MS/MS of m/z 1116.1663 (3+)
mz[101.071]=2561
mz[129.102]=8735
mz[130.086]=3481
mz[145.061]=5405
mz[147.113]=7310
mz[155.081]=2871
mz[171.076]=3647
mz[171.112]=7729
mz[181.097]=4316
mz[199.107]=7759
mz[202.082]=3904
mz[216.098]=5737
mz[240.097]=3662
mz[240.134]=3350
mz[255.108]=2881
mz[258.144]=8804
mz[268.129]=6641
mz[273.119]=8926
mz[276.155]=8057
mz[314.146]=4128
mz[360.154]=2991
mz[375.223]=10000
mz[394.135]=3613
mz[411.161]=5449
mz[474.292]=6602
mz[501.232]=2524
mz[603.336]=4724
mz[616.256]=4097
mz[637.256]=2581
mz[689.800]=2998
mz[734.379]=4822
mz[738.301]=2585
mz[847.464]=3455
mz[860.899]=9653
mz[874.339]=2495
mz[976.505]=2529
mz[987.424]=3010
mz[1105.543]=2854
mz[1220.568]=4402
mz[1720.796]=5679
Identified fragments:
ion	m/z
y1	147.113
y2	276.155
y3	375.223
y4	474.292
y5	603.336
y6	734.379
y7	847.464
y8	976.505
y9	1105.543
y10	1220.568
y15	1720.796
y15^2+	860.899
b2	145.061
b3	216.098
b4	273.119
b5	360.154
y1-H2O	129.102
y1-NH3	130.086
y2-H2O	258.144
b4-H2O	255.108
internal-PT-CO	171.112
internal-PT-H2O	181.097
internal-PT	199.107
internal-PTSSQ	501.232
internal-PTSSQD	616.256
immonium Q	101.071
Assignment: SGAGSSPETKEQNS[Phospho]ALPTSSQDEELMEVVEK selected as M+2, 45%; or SGAGSS[Phospho]PETKEQNSALPTSSQDEELMEVVEK selected as M+2, 30%; or SGAGSSPET[Phospho]KEQNSALPTSSQDEELMEVVEK selected as M+2, 15%
From protein: Serine/arginine repetitive matrix protein 2 (SRRM2, Q9UQ35)

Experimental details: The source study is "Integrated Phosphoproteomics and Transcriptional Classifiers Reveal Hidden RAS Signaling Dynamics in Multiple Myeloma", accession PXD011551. The origin of the sample is Homo sapiens. The sample: health: multiple myeloma; strain: AMO-1; extract: phosphopeptide enrichment (Fe3+-IMAC). Protein digestion was performed with trypsin. Spectra were acquired by HCD fragmentation; the instrument was Q Exactive Plus.